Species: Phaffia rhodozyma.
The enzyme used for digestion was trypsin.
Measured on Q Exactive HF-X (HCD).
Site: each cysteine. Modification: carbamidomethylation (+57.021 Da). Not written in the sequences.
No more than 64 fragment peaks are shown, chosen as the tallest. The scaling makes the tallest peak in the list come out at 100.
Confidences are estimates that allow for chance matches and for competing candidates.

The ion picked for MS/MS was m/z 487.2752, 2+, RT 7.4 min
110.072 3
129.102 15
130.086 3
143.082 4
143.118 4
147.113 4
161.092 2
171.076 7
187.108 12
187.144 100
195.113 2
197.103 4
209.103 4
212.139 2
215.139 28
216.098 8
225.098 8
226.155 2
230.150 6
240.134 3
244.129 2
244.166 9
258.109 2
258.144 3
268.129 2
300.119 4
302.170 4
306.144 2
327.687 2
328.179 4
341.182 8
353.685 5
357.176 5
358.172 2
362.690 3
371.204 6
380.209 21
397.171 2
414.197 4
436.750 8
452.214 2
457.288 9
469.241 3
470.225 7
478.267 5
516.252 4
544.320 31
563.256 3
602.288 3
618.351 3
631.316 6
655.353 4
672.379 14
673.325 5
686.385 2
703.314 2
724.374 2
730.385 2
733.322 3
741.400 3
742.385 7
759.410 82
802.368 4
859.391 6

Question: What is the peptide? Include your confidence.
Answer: TLSQSGRPK
Confidence: confident

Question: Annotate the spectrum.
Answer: 129.102 y1-H2O, 130.086 y1-NH3, 147.113 y1, 187.144 a2, 215.139 b2, 216.098 int(SQ), 226.155 y2-H2O, 244.166 y2, 302.170 b3, 327.687 y6-H2O^2+, 328.179 y6-NH3^2+, 371.204 y7-H2O^2+, 380.209 y7^2+, 436.750 y8^2+, 457.288 y4, 478.267 precursor-H2O^2+, 544.320 y5, 655.353 y6-NH3, 672.379 y6, 730.385 b7, 741.400 y7-H2O, 742.385 y7-NH3, 759.410 y7

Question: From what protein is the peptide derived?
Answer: Mfs general substrate transporter (A0A0F7SGM1), residues 97 to 105.

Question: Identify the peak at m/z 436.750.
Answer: For m/z 436.750, the assignment is y8^2+: the last 8 residues (LSQSGRPK), charge 2+.

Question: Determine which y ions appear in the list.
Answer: y1, y2, y4, y5, y6, y7 and y8.